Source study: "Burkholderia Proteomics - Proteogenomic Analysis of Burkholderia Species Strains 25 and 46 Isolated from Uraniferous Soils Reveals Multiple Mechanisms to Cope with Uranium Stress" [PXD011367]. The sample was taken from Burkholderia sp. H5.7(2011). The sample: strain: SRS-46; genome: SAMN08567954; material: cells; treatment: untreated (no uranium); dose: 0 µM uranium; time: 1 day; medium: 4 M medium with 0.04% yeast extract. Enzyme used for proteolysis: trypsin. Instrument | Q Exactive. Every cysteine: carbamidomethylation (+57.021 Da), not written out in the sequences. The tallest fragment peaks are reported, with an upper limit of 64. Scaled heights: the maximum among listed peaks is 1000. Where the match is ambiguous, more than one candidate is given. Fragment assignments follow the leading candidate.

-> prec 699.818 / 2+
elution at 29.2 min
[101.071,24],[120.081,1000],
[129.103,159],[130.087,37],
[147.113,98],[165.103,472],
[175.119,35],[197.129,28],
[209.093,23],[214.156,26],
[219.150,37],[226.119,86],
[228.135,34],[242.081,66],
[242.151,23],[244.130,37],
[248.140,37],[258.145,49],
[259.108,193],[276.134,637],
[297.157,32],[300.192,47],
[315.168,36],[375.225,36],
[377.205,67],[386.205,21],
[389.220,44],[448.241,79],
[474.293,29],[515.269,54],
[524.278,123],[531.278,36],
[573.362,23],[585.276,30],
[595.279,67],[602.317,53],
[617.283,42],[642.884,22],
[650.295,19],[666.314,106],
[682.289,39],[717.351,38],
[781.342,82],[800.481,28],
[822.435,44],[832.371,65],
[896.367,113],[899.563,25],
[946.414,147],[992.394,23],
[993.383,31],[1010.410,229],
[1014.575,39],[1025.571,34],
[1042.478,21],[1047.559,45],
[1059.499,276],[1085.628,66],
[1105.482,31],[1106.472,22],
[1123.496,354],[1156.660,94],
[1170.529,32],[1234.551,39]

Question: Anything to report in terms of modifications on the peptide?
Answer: Yes, this peptide has oxidation on M8.

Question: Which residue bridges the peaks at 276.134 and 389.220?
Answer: The two peaks differ by 113.086; this matches leucine or isoleucine (L/I), residue mass 113.084.

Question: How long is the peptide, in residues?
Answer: 12 amino acid residues.

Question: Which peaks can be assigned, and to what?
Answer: Imm-Q (101.071), Imm-F (120.081), y(1)-H2O (129.103), y(1)-NH3 (130.087), y(1) (147.113), int(QL-CO) (214.156), int(LN) (228.135), int(QL) (242.151), a(2) (248.140), y(2)-H2O (258.145), b(2)-NH3 (259.108), b(2) (276.134), y(3) (377.205), b(3) (389.220), y(4) (448.241), y(5)-CH4SO (531.278), y(5) (595.279), y(6)-CH4SO (602.317), y(6) (666.314), y(7) (781.342), y(8)-CH4SO (832.371), y(8) (896.367), y(9)-CH4SO (946.414), y(9)-H2O (992.394), y(9)-NH3 (993.383), y(9) (1010.410), y(10)-CH4SO (1059.499), y(10)-NH3 (1106.472), y(10) (1123.496)

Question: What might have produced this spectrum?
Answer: FQLNDDAM[Oxidation]ATEK
Match probability: 99%

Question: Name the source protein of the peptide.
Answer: Transaldolase (tal, A0AAU8UHZ5, Burkholderia ubonensis), residues 283 to 294 (other genes whose proteins hold it: 1).